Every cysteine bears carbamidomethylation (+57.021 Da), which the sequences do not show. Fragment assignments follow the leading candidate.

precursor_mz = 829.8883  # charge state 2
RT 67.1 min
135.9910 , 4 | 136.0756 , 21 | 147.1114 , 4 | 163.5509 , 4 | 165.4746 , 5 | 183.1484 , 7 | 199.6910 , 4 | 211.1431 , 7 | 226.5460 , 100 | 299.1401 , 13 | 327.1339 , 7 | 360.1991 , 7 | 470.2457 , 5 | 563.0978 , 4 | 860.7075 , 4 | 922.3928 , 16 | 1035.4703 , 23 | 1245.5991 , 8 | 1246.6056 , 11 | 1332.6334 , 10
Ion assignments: 360.20 (y4) | 922.39 (y8) | 1035.47 (y9 +L) | 1245.60 (y11 +PI) | 1332.63 (y12 +S) | 327.13 (b2 +YY) | 299.14 (a2) | 136.08 (Y immonium) | 1246.61 (y11 M+1)
Possible identities:
1) YYSPILCECIGAGR, good
Calculated monoisotopic mass: 1657.7592 Da | Explained intensity: 44% | Measured neutral mass: 1657.762 Da

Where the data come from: Organism of origin: Fomitopsis pinicola. Protein digestion was performed with trypsin. MS/MS acquired on Orbitrap Exploris 480.